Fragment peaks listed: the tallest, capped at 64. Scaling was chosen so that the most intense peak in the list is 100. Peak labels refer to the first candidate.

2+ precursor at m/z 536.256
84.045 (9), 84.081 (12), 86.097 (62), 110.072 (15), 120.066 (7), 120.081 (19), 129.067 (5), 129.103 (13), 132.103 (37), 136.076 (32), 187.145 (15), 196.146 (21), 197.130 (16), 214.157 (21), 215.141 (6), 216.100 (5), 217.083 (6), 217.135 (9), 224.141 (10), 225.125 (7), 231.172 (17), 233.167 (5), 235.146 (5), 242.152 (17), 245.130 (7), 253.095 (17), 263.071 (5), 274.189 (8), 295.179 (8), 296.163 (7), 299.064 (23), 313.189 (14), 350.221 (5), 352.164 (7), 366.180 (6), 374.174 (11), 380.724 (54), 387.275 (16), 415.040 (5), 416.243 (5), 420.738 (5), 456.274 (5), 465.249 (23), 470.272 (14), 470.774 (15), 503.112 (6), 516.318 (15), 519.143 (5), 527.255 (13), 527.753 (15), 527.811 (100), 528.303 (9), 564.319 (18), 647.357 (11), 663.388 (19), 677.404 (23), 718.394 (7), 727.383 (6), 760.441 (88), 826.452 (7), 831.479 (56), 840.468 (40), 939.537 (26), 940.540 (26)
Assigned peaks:
mz,ion
120.07,y1
215.14,b2
216.10,y2-18
217.08,y2-17
197.13,b2-18
187.15,a2
527.26,precursor-18^2+
86.10,Imm-L/I
120.08,Imm-F
527.75,precursor-18^2+ 13C
Assignment: TLM(+15.99)DTLFNT - 90%
Share of listed intensity explained: 15% | Observed mass: 1070.497 Da | Stretches of unproven order: T1-L2, M3-N8

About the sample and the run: The sample was sourced from Homo sapiens. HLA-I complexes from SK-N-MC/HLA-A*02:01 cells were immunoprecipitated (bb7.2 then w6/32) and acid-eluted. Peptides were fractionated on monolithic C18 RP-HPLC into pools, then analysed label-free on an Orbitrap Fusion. Sample conditions: run type: fraction series; strain: SK-N-MC expressing HLA-A*02:01; material: cells; health: Ewing sarcoma; treatment: interferon gamma; dose: 100 IU/mL; time: 24 h; extract: HLA class I peptides (bb7.2 immunoprecipitation); fraction: 10. These are peptides measured without any protease digest. Spectra were acquired by HCD fragmentation; the instrument was Orbitrap Fusion.